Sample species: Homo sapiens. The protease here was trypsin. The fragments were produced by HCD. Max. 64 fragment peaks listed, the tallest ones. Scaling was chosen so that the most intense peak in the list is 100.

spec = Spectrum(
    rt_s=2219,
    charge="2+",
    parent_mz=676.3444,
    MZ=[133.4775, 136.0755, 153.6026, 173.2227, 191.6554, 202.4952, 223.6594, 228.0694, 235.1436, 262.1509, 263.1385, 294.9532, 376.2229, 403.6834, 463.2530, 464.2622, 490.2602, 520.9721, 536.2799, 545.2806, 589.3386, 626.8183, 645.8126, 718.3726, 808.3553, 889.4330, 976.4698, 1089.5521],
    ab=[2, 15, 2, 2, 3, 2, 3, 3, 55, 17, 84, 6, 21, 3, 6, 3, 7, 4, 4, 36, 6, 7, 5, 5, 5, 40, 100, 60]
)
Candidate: VYISNGQ(deam)VLDSR
Assignment confidence: likely
Lower-ranked matches: VYISN(deam)GQVLDSR, long shot
Same sequence; the site is what is uncertain.
Organism: Homo sapiens
Marked peaks (first sequence): imm Y 136.0755; a2 235.1436; y2 262.1509; b2 263.1385; b3 376.2229; b4 463.2530; y4 490.2602; y10-H2O^2+ 536.2799; y10^2+ 545.2806; y6 718.3726; y8 889.4330; y9 976.4698; y10 1089.5521